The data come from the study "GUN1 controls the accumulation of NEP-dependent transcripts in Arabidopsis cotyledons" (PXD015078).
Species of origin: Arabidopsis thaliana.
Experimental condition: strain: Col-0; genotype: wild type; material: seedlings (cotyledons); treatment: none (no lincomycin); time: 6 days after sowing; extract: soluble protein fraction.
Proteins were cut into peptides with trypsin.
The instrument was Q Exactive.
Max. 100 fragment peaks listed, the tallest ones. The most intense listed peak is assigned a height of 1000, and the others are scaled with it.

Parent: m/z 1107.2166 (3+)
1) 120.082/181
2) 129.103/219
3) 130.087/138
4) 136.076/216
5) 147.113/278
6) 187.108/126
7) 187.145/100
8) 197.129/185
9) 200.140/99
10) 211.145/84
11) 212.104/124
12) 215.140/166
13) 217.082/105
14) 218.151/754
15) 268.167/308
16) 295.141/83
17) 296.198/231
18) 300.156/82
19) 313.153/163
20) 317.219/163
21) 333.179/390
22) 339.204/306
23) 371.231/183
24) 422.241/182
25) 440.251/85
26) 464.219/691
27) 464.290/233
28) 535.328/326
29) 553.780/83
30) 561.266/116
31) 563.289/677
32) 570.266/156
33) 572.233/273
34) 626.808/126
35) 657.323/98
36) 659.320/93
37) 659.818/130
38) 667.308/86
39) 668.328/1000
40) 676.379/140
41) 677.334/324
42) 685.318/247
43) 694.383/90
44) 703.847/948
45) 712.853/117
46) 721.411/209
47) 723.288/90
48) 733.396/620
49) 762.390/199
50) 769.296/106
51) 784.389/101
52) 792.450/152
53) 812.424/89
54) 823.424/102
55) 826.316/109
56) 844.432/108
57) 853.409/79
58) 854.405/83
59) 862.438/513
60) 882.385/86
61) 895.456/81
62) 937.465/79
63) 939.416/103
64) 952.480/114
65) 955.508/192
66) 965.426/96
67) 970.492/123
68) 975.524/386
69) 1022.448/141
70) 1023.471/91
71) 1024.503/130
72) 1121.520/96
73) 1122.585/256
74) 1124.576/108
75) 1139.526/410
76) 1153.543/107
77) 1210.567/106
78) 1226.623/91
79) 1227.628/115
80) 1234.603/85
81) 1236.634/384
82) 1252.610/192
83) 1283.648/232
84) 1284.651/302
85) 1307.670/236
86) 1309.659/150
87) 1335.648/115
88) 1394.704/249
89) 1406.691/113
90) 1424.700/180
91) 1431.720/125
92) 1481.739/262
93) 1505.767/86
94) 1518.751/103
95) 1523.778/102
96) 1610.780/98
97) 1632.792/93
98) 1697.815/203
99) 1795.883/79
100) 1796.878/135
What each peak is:
- y_1+, 147.113
- y_2+, 218.151
- y_3+, 333.179
- y_4+, 464.219
- y_5+, 563.289
- y_6+, 676.379
- y_7+, 733.396
- y_8+, 862.438
- y_9+, 975.524
- y_10+, 1122.585
- y_11+, 1236.634
- y_12+, 1307.670
- y_13+, 1394.704
- y_14+, 1481.739
- y_15+, 1610.780
- y_16+, 1697.815
- y_17+, 1796.878
- b_2+, 215.140
- b_4+, 371.231
- b_7+, 694.383
- b_8+, 823.424
- b_9+, 937.465
- b_10+, 1024.503
- b_11+, 1139.526
- b_12+, 1252.610
- b_14+, 1424.700
- b_15+, 1523.778
- y_1-H2O+, 129.103
- y_1-NH3+, 130.087
- y_2-H2O+, 200.140
- y_8-H2O+, 844.432
- b_2-H2O+, 197.129
- b_3-H2O+, 296.198
- b_11-H2O+, 1121.520
- b_12-H2O+, 1234.603
- b_13-H2O+, 1335.648
- b_14-H2O+, 1406.691
- b_15-H2O+, 1505.767
- a_2+, 187.145
- internal VS, 187.108
- internal SE, 217.082
- internal IEG, 300.156
- immonium F, 120.082
Peptide: LTVGPPEENSDITAVVSESSANFIEGLVMDAK
How sure: 99%
Mods: none
Chemical formula: C143H231N35O53S
Error: +3.1 ppm
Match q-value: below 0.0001
Observed mass: 3318.628 Da
Order not shown by the fragments: L1-T2, V3-G4, P5-E7, T13-A14